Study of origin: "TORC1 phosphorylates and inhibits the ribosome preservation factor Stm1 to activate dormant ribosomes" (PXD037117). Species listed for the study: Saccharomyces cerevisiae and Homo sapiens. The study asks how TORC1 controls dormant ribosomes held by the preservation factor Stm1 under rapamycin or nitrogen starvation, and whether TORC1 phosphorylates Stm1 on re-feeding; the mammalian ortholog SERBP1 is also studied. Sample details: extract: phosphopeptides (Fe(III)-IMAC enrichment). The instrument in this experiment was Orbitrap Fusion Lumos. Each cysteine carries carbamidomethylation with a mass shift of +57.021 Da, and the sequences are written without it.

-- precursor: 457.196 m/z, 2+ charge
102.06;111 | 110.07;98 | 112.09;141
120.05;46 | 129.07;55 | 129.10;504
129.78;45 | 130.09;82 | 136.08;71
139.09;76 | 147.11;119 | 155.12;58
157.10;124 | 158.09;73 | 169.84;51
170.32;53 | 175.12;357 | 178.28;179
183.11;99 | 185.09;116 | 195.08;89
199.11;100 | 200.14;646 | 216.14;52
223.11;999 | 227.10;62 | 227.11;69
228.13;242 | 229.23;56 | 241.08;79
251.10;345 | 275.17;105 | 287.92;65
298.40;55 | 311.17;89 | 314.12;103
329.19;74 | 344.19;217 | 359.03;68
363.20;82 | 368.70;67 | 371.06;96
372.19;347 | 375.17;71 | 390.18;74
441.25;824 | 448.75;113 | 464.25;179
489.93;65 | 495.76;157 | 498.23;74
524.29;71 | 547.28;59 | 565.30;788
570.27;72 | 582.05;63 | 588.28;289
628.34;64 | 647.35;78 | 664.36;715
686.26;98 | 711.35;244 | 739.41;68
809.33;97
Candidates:
* NLM[+15.9949]PS[+79.9663]AGK [very strong]
Mods: oxidation on M3 and phosphorylation on S5
Molecular formula: C34H61N10O15PS
Share of listed intensity explained: 30%
Measured neutral mass: 912.377 Da
Order taken from the database: N1-L2, P4-S5, A6-G7
Peak assignments:
- 129.10: y1-H2O
- 130.09: y1-NH3
- 147.11: y1
- 200.14: a2
- 228.13: b2
- 275.17: y3
- 311.17: b3-CH4SO
- 344.19: y4-H3PO4
- 375.17: b3
- 441.25: y5-H3PO4
- 588.28: y6-H3PO4
- 686.26: y6